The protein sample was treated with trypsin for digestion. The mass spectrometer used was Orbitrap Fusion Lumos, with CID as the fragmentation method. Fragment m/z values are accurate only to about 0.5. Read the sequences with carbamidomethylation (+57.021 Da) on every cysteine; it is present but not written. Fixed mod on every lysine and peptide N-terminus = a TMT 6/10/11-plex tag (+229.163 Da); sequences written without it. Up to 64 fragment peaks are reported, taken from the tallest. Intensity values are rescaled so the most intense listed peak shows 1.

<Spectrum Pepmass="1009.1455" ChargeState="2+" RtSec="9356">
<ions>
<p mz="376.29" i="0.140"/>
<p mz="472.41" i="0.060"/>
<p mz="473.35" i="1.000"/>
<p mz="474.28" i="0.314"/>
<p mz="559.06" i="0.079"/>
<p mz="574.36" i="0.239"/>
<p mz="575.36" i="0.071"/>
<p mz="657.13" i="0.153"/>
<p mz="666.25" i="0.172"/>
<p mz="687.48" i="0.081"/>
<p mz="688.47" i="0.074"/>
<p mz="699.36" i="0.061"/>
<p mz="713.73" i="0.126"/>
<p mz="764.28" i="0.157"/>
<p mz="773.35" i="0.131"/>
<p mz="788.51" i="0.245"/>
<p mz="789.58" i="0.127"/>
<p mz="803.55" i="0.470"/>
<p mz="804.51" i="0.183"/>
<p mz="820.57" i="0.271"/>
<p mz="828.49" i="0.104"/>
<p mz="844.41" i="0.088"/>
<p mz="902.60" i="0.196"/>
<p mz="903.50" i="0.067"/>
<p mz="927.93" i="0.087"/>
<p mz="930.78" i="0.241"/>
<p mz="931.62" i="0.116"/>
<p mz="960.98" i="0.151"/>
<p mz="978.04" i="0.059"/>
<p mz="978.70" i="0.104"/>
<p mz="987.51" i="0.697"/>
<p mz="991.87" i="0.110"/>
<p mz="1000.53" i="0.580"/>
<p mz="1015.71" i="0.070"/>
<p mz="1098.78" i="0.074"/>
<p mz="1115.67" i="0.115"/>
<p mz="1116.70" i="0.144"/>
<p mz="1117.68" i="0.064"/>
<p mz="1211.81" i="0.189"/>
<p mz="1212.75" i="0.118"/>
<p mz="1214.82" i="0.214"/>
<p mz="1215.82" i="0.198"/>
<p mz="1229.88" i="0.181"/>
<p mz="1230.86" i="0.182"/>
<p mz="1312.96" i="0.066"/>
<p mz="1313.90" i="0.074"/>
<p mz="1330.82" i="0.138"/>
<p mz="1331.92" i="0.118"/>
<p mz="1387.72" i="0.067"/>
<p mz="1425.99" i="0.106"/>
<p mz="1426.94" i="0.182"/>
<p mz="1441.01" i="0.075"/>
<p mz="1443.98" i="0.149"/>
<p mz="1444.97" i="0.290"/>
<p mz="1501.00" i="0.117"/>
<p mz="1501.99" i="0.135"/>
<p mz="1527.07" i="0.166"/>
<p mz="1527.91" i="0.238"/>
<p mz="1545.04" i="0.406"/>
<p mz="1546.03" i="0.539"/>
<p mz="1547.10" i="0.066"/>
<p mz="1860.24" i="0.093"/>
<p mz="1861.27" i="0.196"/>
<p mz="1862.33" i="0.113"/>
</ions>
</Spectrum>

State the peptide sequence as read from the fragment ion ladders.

Taking the precursor at m/z 1009.1455 with its charge of 2+, we get a neutral mass of 2016.276 Da.

y ions in order from the C-terminus, measured from water plus a proton (19.018):
y1 376.29: +357.27 = K(+229.16)
y2 473.35: +97.06 = P
y3 574.36: +101.01 = T
y4 687.48: +113.12 = L/I
y5 788.51: +101.03 = T
y ion 1115.67: +327.16 = an unresolved gap
y ion 1214.82: +99.15 = V
Remaining mass between the last y ion and MH+: 802.46 = an unresolved gap

The b series is read from the N-terminus and starts from a proton (1.007):
b2 688.47: +687.46 = perhaps K(+229.16) + T, after taking off the terminal +229.16 (order unknown)
b3 803.55: +115.08 = D
b4 902.60: +99.05 = V
b5 1015.71: +113.11 = L/I
b6 1116.70: +100.99 = T
b7 1229.88: +113.18 = L/I
b8 1330.82: +100.94 = T
b9 1443.98: +113.16 = L/I
b10 1545.04: +101.06 = T
MH+ less water exceeds the last b ion by 454.23, corresponding to perhaps K(+229.16) + P (order unknown)

From these steps alone: <gap 687.46>DVLTLTLTPK. L = Leu or Ile.

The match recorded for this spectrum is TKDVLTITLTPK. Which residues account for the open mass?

- [+229.1629]-TK[+229.1629]: calculated 687.469, observed 687.46
The peptide's calculated mass is 2016.280 Da.

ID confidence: confident
Fragment assignments:
376.29,y1
473.35,y2
474.28,y2 13C
574.36,y3
575.36,y3 13C
687.48,y4
688.47,b2
788.51,y5
789.58,y5 13C
803.55,b3
804.51,b3 13C
844.41,y11(2+)
902.60,b4
903.50,b4 13C
1000.53,prec-H2O(2+)
1015.71,b5
1115.67,y8
1116.70,b6
1117.68,b6 13C
1211.81,b7-H2O
1214.82,y9
1215.82,y9 13C
1229.88,b7
1313.90,b8-NH3
1330.82,b8
1331.92,b8 13C
1425.99,b9-H2O
1426.94,b9-NH3
1443.98,b9
1527.07,b10-H2O
1527.91,b10-NH3
1545.04,b10